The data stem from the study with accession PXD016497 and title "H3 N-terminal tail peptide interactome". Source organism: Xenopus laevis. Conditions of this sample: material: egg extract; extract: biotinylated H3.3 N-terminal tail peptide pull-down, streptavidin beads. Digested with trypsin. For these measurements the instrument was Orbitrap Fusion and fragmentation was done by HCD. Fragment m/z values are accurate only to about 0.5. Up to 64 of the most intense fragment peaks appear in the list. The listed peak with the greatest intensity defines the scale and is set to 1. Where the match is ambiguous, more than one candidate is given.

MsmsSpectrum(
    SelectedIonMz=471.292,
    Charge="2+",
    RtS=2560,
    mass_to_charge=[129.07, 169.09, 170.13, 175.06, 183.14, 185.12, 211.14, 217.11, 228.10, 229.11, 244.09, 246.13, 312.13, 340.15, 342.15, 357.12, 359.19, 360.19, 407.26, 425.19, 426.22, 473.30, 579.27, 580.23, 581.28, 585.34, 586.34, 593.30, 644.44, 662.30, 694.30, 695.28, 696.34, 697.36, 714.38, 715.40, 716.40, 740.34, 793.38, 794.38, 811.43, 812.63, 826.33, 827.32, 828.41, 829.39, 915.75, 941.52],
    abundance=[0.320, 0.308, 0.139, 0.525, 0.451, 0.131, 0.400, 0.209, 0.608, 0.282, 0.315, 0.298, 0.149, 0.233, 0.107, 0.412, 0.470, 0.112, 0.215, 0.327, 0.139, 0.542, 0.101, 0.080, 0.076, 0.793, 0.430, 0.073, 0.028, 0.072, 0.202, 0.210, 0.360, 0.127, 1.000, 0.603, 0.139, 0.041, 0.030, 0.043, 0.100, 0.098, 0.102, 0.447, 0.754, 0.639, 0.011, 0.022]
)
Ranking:
1. LNEILLAR | 0.99
Monoisotopic mass: 940.5706 Da; Cleavages seen: 6 of 7; Stretches of unproven order: none
Peak labels:
- y1, 175.06
- b2-17, 211.14
- b2, 228.10
- y2, 246.13
- b3-17, 340.15
- y3-17, 342.15
- b3, 357.12
- y3, 359.19
- y3 isotope, 360.19
- y5, 585.34
- b6, 696.34
- y6, 714.38
- y6 isotope, 715.40
- y7-17, 811.43
- y7, 828.41